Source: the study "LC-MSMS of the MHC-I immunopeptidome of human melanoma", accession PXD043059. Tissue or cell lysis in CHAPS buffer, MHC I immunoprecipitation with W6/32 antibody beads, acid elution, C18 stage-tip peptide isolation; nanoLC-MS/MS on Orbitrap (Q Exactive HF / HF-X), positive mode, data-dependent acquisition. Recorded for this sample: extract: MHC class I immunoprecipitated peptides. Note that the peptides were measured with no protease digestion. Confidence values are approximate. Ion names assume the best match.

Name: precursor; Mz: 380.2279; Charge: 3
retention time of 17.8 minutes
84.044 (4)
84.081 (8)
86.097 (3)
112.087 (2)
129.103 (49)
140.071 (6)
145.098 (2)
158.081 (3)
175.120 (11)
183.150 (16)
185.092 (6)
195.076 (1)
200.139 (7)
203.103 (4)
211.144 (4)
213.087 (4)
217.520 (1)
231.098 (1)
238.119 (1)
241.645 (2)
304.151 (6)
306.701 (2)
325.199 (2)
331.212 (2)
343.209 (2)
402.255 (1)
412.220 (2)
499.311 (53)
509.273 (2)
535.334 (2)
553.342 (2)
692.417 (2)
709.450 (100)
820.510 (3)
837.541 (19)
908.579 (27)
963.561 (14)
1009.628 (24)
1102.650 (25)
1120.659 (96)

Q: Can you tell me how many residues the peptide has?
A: The peptide is 10 residues long.

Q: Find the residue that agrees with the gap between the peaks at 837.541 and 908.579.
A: Gap of 71.038 observed, consistent with residue mass 71.037 for alanine (A).

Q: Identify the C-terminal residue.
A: It is arginine (R).

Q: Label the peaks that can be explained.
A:
- 84.044: immonium E-H2O
- 84.081: immonium K-NH3
- 86.097: immonium L/I
- 112.087: immonium R-NH3
- 175.120: y1
- 183.150: internal PI-CO
- 200.139: internal AK
- 203.103: a2
- 211.144: internal PI
- 213.087: b2-H2O
- 231.098: b2
- 241.645: y4-NH3++
- 306.701: y5++
- 325.199: internal PAR
- 402.255: y3
- 412.220: b4-H2O
- 499.311: y4
- 509.273: b5-H2O
- 535.334: internal PIPAR
- 692.417: y6-NH3
- 709.450: y6
- 820.510: y7-NH3
- 837.541: y7
- 908.579: y8
- 1009.628: y9

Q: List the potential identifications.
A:
#1 ETAKPIPARR (99%)

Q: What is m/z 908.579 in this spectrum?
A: It is y8 at m/z 908.579: the last 8 residues (AKPIPARR), charge 1+.

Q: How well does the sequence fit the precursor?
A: The theoretical m/z is 380.2279, which gives an error of 0.0 ppm.